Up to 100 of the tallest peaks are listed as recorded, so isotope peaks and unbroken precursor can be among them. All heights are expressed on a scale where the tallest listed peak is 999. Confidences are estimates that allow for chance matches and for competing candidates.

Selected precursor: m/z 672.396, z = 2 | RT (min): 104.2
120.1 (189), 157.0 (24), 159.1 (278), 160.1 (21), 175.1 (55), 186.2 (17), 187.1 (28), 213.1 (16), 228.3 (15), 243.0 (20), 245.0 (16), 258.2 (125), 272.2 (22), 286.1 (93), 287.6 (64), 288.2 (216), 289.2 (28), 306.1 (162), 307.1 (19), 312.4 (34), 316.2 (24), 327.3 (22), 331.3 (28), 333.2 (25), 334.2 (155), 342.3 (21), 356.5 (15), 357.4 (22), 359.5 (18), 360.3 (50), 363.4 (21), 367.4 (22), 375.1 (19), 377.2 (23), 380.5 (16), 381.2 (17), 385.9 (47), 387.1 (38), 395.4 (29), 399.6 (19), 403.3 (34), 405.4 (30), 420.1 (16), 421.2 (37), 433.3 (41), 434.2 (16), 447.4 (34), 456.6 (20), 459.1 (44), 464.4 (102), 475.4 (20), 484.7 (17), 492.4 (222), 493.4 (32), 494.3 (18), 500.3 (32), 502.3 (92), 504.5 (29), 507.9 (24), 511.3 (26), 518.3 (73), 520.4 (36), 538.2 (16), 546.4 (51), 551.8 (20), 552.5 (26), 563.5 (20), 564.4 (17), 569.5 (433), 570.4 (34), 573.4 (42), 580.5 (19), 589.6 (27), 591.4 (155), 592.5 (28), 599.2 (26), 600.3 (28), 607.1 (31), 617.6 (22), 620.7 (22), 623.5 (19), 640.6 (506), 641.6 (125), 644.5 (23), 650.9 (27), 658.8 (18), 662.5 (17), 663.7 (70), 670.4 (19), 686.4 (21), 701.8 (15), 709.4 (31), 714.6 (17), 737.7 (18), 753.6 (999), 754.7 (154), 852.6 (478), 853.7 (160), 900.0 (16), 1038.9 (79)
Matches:
1) ASFWVIAPLLAR	0.99
Mods: none
Formula: C66H102N16O14
Matched intensity: 61%
Bond coverage: 6 of 11
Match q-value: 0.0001
Order not shown by the fragments: A1-F3, P8-A11
Peak annotations: y1 = 175.1, y5 = 569.5, y6 = 640.6, y7 = 753.6, y8 = 852.6, b3 = 306.1, b4 = 492.4, b5 = 591.4, y3-NH3 = 342.3, y5-NH3 = 552.5, b3-H2O = 288.2, b5-H2O = 573.4, b6-H2O = 686.4, a4 = 464.4, a5 = 563.5, F immonium = 120.1, b4 isotope = 493.4, y5 isotope = 570.4, b5 isotope = 592.5, y6 isotope = 641.6, y7 isotope = 754.7, y8 isotope = 853.7

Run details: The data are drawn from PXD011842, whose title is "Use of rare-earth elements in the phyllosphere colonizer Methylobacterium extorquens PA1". Sampled organism(s): Methylorubrum extorquens PA1. Sample conditions: strain: PA1; material: bacterial cells. Proteolysis was carried out with trypsin. Fragmentation was carried out by HCD, with Orbitrap Fusion as the instrument. Fragment tolerance: 0.5 m/z.